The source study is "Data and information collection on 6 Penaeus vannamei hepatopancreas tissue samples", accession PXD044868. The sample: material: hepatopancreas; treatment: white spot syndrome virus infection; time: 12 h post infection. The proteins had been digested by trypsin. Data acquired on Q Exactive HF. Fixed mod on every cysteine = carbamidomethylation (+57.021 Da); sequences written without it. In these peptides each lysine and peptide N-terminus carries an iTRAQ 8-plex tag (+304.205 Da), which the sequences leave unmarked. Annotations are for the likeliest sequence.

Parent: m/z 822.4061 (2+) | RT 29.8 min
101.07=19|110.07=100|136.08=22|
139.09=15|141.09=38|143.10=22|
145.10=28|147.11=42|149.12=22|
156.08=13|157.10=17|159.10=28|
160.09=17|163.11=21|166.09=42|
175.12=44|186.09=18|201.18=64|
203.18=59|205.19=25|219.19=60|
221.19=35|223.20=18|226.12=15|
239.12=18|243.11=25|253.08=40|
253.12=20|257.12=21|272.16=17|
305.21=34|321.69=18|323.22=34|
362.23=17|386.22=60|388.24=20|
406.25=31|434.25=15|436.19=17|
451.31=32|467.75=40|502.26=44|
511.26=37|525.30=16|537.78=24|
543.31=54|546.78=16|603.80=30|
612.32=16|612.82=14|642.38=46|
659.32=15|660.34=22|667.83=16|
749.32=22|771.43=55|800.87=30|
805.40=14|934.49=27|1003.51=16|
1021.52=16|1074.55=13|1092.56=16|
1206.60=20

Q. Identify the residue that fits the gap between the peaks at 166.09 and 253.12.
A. The gap is 87.03, which matches serine (S), residue mass 87.03.

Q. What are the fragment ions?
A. 166.09 (y1), 253.12 (y2), 406.25 (b1), 543.31 (b2), 642.38 (b3), 771.43 (b4), 934.49 (b5), 1021.52 (b6), 511.26 (b6²⁺), 1092.56 (b7), 546.78 (b7²⁺), 1206.60 (b8), 603.80 (b8²⁺), 667.83 (b9²⁺), 525.30 (b2-H2O), 1003.51 (b6-H2O), 502.26 (b6-H2O²⁺), 1074.55 (b7-H2O), 537.78 (b7-H2O²⁺), 659.32 (b9-NH3²⁺), 101.07 (immonium Q), 110.07 (immonium H), 136.08 (immonium Y), 305.21 (whole tag)

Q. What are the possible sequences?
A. THVEYSANQGSF (prob. 0.99)

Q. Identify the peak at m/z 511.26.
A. m/z: 511.26 | Ion: b6²⁺ | Description: the first 6 residues (THVEYS), charge 2+

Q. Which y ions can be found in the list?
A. y1 and y2.

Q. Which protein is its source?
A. Beta-1,3-glucan binding protein (C7M84_006199, A0A423TFV7), residues 249 to 260 (not unique: other genes encoding it, 2).